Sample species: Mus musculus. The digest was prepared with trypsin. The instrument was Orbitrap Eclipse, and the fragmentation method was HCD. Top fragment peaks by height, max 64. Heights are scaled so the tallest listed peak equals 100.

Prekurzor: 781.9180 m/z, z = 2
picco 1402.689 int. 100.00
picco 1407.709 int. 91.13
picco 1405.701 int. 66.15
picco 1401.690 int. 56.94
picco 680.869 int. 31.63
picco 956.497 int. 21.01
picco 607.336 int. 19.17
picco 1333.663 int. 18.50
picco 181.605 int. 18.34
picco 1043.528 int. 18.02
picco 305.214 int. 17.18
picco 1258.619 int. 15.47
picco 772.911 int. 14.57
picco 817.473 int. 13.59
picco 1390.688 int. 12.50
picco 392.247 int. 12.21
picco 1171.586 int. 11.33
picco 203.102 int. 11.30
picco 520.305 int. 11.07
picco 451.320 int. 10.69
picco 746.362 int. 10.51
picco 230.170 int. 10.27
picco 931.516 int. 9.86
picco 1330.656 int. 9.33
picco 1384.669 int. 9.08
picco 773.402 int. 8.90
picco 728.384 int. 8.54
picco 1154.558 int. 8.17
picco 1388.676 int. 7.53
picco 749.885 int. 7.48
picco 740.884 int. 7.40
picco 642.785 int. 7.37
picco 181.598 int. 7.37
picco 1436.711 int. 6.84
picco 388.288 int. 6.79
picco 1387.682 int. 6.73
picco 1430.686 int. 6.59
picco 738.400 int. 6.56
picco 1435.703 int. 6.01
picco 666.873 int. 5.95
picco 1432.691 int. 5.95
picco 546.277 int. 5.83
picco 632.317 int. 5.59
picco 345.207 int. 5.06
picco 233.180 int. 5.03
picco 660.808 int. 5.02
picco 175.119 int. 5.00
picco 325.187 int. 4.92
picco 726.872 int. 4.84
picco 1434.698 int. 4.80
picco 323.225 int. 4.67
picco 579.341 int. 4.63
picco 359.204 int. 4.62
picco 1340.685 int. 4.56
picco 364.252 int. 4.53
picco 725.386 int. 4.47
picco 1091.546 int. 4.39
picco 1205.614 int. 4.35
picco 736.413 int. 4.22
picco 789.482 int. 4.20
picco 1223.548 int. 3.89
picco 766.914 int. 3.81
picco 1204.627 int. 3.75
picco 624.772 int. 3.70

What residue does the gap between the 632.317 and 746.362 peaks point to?
Measured gap 114.045 versus residue mass 114.043: a match to asparagine (N).

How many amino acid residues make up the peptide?
Peptide length = 11 residues.

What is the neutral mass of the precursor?
A neutral mass of 1561.821 Da follows from (m/z − 1.00728) × 2.

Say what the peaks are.
203.10 -> y(2) | 359.20 -> y(3) | 632.32 -> y(5) | 746.36 -> y(6) | 956.50 -> y(8) | 1043.53 -> y(9) | 1171.59 -> y(10) | 392.25 -> b(1) | 520.31 -> b(2) | 607.34 -> b(3) | 817.47 -> b(5) | 931.52 -> b(6) | 1091.55 -> b(7) | 1204.63 -> b(8) | 680.87 -> b(9)²⁺ | 1154.56 -> y(10)-NH3 | 364.25 -> a(1) | 579.34 -> a(3) | 789.48 -> a(5) | 772.91 -> prec-H2O²⁺ | 773.40 -> prec-NH3²⁺ | 325.19 -> PIN internal | 305.21 -> tag ion

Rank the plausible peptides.
[TMTpro]-SQSPINC[Carbamidomethyl]IRPS (firm, 99%)

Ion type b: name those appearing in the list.
b1, b2, b3, b5, b6, b7, b8 and b9.

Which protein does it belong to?
P2R1A-PPP2R2A-interacting phosphatase regulator 1 (Pabir1, Q9DB52), residues 184 to 194.

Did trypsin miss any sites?
No, none.

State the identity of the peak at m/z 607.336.
m/z 607.336: b(3), the first 3 residues (SQS), charge 1+.